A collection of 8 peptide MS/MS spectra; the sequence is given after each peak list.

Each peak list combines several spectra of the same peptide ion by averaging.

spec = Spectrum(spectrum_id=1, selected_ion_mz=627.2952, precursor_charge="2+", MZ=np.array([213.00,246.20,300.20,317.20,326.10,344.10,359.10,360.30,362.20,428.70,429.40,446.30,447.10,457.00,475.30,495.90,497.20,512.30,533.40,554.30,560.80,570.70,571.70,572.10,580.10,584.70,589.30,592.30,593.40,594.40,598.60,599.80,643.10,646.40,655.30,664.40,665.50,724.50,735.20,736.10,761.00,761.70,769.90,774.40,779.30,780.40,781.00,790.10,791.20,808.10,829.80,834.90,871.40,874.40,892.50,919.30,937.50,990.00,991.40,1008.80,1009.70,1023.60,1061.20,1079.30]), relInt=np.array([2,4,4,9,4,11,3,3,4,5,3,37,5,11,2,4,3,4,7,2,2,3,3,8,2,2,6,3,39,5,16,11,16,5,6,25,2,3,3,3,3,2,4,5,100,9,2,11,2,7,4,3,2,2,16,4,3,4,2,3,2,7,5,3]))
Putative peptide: ETMIDAFEAAR
Match probability: 0.99
Not ruled out: n/a
Elemental formula: C53H84N14O19S; Calculated monoisotopic mass: 1252.5758 Da; From protein: 3-isopropylmalate dehydratase (leu2, O14289); Taxon: Schizosaccharomyces pombe
Assigned peaks:
y2 246.20
y3-17 300.20
y3 317.20
b3-18 344.10
b3 362.20
y4 446.30
y4+i 447.10
b4 475.30
y9^2 512.30
y5 593.40
y5+i 594.40
y6-18 646.40
y6 664.40
y6+i 665.50
y7 779.30
y7+i 780.40
y8-18 874.40
y8 892.50
b8 937.50
y9 1023.60

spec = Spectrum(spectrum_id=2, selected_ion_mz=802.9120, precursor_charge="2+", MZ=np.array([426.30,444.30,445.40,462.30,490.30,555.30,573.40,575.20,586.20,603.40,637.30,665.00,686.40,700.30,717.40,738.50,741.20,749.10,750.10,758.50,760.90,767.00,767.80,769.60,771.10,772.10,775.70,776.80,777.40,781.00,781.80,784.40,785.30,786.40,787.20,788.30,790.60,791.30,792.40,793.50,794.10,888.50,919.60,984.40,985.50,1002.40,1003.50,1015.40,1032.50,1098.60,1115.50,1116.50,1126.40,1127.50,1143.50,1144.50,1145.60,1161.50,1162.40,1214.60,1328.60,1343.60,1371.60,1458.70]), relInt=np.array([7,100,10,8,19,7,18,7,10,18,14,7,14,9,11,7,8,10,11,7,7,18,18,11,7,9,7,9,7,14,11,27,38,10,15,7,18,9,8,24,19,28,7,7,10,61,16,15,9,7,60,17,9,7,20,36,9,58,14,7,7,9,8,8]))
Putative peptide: FENVLNSDLEPLSK
Match probability: 0.99
Not ruled out: n/a
Elemental formula: C71H113N17O25; Calculated monoisotopic mass: 1603.8094 Da; From protein: Vacuolar protein sorting-associated protein 53 (vps53, P87129); Taxon: Schizosaccharomyces pombe
Assigned peaks:
y4-18 426.30
y4 444.30
y4+i 445.40
a4 462.30
b4 490.30
y5-18 555.30
y5 573.40
a5 575.20
b5-17 586.20
b5 603.40
y12^2 665.00
y6 686.40
b6-17 700.30
b6 717.40
y7-17 784.40
precursor-18^2 794.10
y8 888.50
b8 919.60
y9-18 984.40
y9-17 985.50
y9 1002.40
y9+i 1003.50
b9-17 1015.40
b9 1032.50
y10-17 1098.60
y10 1115.50
y10+i 1116.50
b10-18 1143.50
b10-17 1144.50
b10-17+i 1145.60
b10 1161.50
b10+i 1162.40
y11 1214.60
y12 1328.60
b12 1371.60
b13 1458.70

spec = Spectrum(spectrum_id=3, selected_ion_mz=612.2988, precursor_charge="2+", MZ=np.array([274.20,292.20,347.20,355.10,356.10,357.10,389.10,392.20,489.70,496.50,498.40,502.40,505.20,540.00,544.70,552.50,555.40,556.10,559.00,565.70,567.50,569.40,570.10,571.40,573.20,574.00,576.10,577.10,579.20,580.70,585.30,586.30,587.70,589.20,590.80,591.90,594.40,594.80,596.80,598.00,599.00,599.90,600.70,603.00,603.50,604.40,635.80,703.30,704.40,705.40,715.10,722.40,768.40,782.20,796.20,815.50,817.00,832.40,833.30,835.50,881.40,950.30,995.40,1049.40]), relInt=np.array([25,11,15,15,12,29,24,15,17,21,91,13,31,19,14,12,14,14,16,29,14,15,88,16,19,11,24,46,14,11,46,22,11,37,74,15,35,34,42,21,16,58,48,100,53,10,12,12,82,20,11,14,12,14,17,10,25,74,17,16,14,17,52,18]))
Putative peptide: DLYQDSLDVR
Match probability: 0.99
Not ruled out: n/a
Elemental formula: C52H82N14O20; Calculated monoisotopic mass: 1222.5830 Da; From protein: Uncharacterized protein C12G12.09 (SPAC12G12.09, Q09872); Taxon: Schizosaccharomyces pombe
Assigned peaks:
y2 274.20
y3 389.10
b3 392.20
y8^2 498.40
y4 502.40
y5 589.20
precursor-18^2 603.00
y6 704.40
y6+i 705.40
b6 722.40
y7 832.40
y7+i 833.30
b7 835.50
b8 950.30
y8 995.40
b9 1049.40

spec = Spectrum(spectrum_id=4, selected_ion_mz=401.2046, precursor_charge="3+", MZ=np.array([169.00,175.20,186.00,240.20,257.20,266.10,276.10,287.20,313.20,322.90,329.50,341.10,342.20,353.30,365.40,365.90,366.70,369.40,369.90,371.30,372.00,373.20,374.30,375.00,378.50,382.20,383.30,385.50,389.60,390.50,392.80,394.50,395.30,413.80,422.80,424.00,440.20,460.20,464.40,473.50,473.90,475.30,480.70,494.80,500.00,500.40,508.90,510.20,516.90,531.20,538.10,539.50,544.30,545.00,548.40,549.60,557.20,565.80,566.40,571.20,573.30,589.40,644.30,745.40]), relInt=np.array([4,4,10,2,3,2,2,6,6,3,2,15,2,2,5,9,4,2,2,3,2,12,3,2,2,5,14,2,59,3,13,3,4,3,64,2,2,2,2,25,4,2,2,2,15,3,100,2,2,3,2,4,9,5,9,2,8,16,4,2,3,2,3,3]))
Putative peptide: ANATVTLC(cam)HSK
Match probability: 0.99
Not ruled out: n/a
Elemental formula: C49H84N16O17S; Calculated monoisotopic mass: 1200.5921 Da; From protein: C-1-tetrahydrofolate synthase, cytoplasmic (SPBC839.16, Q8WZJ7); Taxon: Schizosaccharomyces pombe
Assigned peaks:
b2 186.00
b3 257.20
y5^2 322.90
b4-17 341.10
y3 371.30
y6^2 373.20
y7^2 422.80
y8^2 473.50
y9-18^2 500.00
y9^2 508.90
y4 531.20
y10^2 565.80
y5 644.30
y6 745.40

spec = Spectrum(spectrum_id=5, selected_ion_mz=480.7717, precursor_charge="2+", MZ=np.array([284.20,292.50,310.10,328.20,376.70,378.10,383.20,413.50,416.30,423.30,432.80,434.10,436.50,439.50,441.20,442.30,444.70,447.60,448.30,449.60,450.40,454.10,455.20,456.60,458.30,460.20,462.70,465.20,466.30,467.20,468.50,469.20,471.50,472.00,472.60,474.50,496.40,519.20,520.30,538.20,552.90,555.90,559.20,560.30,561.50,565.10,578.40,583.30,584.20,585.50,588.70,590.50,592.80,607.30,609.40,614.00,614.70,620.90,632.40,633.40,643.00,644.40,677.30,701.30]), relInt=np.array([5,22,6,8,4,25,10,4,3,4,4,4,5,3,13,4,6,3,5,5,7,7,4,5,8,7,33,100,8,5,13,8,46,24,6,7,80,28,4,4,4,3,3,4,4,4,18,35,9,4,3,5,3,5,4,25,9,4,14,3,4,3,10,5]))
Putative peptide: AIVVLSTSGN
Match probability: 0.90
Not ruled out: n/a
Elemental formula: C41H73N11O15; Calculated monoisotopic mass: 959.5288 Da; From protein: Pyruvate kinase (pyk1, Q10208); Taxon: Schizosaccharomyces pombe
Assigned peaks:
b3 284.20
y4 378.10
b4 383.20
y5 465.20
y5+i 466.30
precursor-18^2 471.50
b5 496.40
b6 583.30
b6+i 584.20
y7 677.30

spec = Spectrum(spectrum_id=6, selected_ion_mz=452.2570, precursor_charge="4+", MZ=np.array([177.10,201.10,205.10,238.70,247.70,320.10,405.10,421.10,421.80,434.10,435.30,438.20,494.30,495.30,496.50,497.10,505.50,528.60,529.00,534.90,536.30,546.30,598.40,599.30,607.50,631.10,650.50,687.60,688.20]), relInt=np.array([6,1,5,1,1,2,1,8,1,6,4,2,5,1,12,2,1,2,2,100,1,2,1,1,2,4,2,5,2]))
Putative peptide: GFDLLGHVGFLGVPLHK
Match probability: 0.90
Not ruled out: n/a
Elemental formula: C87H132N22O20; Calculated monoisotopic mass: 1804.9988 Da; From protein: Uncharacterized helicase C694.02 (SPAC694.02, Q9P7T8); Taxon: Schizosaccharomyces pombe
Assigned peaks:
a2 177.10
b2 205.10
b3 320.10
y12^3 421.10
y4 494.30
y4+i 495.30
y14^3 496.50
y15^3 534.90
y12^2 631.10
y13^2 687.60

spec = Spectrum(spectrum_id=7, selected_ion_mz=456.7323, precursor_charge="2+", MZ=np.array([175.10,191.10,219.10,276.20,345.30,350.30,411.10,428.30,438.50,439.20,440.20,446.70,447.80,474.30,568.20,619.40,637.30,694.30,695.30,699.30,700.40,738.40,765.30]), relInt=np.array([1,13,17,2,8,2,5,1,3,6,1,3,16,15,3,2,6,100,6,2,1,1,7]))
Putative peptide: FAGYEGLR
Match probability: 0.99
Not ruled out: n/a
Elemental formula: C42H61N11O12; Calculated monoisotopic mass: 911.4501 Da; From protein: Putative aldehyde dehydrogenase-like protein C21C3 (SPBC21C3.15c, Q9P7K9); Taxon: Schizosaccharomyces pombe
Assigned peaks:
y1 175.10
a2 191.10
b2 219.10
b3 276.20
y3 345.30
a4 411.10
b4 439.20
b4+i 440.20
precursor-18^2 447.80
y4 474.30
b5 568.20
y5 637.30
y6 694.30
y6+i 695.30
b7 738.40
y7 765.30

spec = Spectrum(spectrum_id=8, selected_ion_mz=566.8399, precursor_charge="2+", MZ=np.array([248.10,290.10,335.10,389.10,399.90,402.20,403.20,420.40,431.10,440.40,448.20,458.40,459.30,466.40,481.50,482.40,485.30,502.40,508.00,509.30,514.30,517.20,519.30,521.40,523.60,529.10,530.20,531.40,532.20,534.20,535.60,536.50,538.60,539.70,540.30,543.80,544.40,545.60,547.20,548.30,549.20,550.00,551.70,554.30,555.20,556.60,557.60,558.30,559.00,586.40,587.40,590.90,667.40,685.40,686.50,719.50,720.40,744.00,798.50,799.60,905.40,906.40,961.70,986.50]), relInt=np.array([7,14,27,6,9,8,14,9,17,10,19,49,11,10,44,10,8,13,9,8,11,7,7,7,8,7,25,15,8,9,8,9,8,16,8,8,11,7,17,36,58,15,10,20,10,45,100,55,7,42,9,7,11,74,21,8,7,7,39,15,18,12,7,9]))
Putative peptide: GNYLVKPITK
Match probability: 0.99
Not ruled out: n/a
Elemental formula: C53H89N13O14; Calculated monoisotopic mass: 1131.6652 Da; From protein: UPF0743 protein C215.06c (SPBC215.06c, O94311); Taxon: Schizosaccharomyces pombe
Assigned peaks:
y2 248.10
b3 335.10
y7^2 399.90
b4-17 431.10
b4 448.20
y4 458.40
y4+i 459.30
y8^2 481.50
a5 519.30
b5-17 530.20
b5 547.20
precursor-18^2 557.60
y5 586.40
y5+i 587.40
y6-18 667.40
y6 685.40
y6+i 686.50
y7 798.50
y7+i 799.60
y8 961.70
b9 986.50

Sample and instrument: This one is from Schizosaccharomyces pombe. The spectra were recorded with CID fragmentation. Fragments were measured at unit resolution, so match them within 0.5 m/z.